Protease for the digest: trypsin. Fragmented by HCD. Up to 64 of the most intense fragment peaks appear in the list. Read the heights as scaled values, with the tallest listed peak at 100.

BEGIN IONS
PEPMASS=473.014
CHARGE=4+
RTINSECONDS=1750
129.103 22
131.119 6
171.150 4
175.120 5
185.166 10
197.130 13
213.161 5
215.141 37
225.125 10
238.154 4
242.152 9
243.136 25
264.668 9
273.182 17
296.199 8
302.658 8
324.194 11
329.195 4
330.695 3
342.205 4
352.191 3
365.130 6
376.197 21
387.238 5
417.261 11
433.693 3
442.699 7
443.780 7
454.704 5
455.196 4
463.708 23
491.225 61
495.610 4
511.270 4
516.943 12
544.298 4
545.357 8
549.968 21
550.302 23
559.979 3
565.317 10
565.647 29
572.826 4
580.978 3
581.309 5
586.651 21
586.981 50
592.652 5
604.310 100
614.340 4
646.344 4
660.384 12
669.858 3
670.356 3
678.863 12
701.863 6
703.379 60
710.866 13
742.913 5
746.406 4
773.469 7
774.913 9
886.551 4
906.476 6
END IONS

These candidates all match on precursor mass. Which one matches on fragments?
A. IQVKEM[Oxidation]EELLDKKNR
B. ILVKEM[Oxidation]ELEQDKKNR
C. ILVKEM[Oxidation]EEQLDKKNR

Answer: A

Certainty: 99%
Ion assignments: 175.12 y1, 225.13 b2-NH3, 242.15 b2, 264.67 y4-NH3²⁺, 273.18 y4²⁺, 324.19 b3-NH3, 330.70 y5²⁺, 342.21 LLD internal, 387.24 y6²⁺, 417.26 y3, 443.78 y7²⁺, 516.94 y12³⁺, 545.36 y4, 549.97 y13³⁺, 550.30 y13³⁺ iso1, 572.83 y9²⁺, 592.65 y14³⁺, 614.34 y10-CH4SO²⁺, 646.34 y10²⁺, 660.38 y5, 678.86 y11-CH4SO²⁺, 701.86 y11-H2O²⁺, 710.87 y11²⁺, 742.91 y12-CH4SO²⁺, 773.47 y6, 774.91 y12²⁺, 886.55 y7